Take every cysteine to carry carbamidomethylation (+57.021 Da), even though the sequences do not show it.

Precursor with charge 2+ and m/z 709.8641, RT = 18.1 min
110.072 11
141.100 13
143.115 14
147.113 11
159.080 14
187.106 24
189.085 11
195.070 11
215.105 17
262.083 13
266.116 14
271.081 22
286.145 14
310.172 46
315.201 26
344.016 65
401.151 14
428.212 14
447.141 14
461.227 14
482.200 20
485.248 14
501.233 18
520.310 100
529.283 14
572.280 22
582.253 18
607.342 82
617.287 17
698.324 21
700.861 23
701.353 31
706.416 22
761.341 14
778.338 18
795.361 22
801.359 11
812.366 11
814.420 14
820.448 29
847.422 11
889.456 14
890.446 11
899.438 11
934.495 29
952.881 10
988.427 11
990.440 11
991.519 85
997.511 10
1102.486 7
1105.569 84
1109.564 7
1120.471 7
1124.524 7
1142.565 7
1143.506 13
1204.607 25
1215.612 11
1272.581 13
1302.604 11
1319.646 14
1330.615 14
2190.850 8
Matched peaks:
y1 +K: 147.11
y2 +Y: 310.17
y4 +PL: 520.31
y5 +S: 607.34
y6 +V: 706.42
y7 +N: 820.45
y8 +N: 934.50
y9 +G: 991.52
y10 +N: 1105.57
y12 +DV: 1319.65
b2 +VD: 215.11
b4 +VN: 428.21
b9: 899.44
b11 +PL: 1109.56
b6-NH3: 582.25
b8-NH3: 795.36
a2: 187.11
prec-H2O^2+: 700.86
prec-NH3^2+: 701.35
Interpretation: VDVNGNNVSPLYK - 0.99
Modifications: none
Molecular formula: C62H99N17O21
Error: -4.6 ppm
Intensity explained: 50%
Bonds covered: 11 of 12
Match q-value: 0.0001
Measured neutral mass: 1417.714 Da

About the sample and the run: Sample conditions: organism: Hordeum vulgare; strain: Golden Promise; material: embryo; extract: phosphopeptide enrichment (HAMMOC, titania). The peptides come from proteins digested with trypsin. Instrument of acquisition: TripleTOF 5600.